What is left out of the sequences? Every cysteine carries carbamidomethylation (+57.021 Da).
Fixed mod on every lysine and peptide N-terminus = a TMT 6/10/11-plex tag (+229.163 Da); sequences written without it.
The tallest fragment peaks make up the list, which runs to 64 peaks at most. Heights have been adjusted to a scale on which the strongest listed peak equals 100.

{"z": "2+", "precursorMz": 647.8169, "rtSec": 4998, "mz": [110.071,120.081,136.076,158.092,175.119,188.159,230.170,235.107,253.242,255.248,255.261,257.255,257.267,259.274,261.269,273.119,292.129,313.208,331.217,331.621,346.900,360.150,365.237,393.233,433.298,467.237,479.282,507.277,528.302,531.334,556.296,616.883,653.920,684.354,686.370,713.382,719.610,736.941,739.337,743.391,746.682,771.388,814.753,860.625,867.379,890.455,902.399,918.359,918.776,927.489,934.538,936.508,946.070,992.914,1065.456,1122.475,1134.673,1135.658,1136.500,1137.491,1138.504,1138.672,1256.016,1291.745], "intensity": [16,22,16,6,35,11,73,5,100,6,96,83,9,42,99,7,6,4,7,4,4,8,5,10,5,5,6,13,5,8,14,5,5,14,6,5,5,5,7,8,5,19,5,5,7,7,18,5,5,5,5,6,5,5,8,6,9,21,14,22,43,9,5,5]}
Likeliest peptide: YYQSFSDR 0.99
Elemental formula: C56[13C]4H84N13[15N]O18
Calculated monoisotopic mass: 1293.6193 Da
Error: -0.0 ppm
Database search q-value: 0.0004
Protein match: Tektin (MGAL_10B089700, A0A8B6FPY5)
Taxon: Mytilus galloprovincialis
Observed mass: 1293.619 Da
Matched peaks:
  120.081 F immonium
  136.076 Y immonium
  158.092 y1-NH3+
  175.119 y1+
  230.170 cleaved tag
  273.119 y2-NH3+
  360.150 y3-NH3+
  365.237 a1+
  393.233 b1+
  528.302 a2+
  556.296 b2+
  684.354 b3+
  739.337 y6+
  743.391 a4+
  771.388 b4+
  902.399 y7+

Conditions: The sample analysed here came from Mytilus galloprovincialis. Experimental condition: run type: fraction series; material: gills; mixed conditions: control, solvent control (acetone) and TDCPP 10 µg/L at 7 and 28 days; extract: high pH reversed-phase peptide fraction; fraction: fraction 7. Protein cleavage by trypsin. The instrument used was LTQ Orbitrap Elite.